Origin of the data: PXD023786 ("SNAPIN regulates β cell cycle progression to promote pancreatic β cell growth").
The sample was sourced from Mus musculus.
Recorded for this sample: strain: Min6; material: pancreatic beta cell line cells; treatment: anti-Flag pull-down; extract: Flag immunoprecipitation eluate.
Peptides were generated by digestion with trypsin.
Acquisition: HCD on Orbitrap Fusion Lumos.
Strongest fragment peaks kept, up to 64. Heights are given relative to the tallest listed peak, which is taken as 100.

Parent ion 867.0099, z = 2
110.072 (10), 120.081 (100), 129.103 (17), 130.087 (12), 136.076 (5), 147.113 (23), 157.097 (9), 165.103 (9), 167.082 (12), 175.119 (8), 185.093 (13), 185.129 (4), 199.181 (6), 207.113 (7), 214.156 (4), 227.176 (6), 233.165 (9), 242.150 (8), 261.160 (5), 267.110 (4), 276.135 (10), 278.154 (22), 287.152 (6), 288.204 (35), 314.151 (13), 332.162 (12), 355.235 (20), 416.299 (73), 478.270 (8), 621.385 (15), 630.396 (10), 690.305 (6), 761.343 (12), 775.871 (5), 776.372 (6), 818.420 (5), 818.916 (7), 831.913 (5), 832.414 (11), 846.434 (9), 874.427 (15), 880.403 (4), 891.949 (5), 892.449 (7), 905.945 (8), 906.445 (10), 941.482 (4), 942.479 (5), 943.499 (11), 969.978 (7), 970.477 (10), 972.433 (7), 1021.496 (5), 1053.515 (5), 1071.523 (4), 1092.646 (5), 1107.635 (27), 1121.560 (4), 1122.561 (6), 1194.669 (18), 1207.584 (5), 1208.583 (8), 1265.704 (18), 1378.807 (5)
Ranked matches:
* LLQIASPFLEPHLVR | 99%
Molecular formula: C82H133N21O20
Calculated mass: 1732.0036 Da
Precursor mass error: +1.0 ppm
Protein match: Nuclear pore complex protein Nup155 (Nup155, Q99P88)
Position in protein: 1052-1066
Organism: Mus musculus
Measured neutral mass: 1732.005 Da
Residues the ladder does not order: P7-E10, P11-V14
Peak annotations:
ion	m/z
imm H	110.072
imm F	120.081
y1	175.119
a2	199.181
b2	227.176
SPF-H2O internal	314.151
SPF internal	332.162
b3	355.235
y5	621.385
y9	1107.635
y10	1194.669
y11	1265.704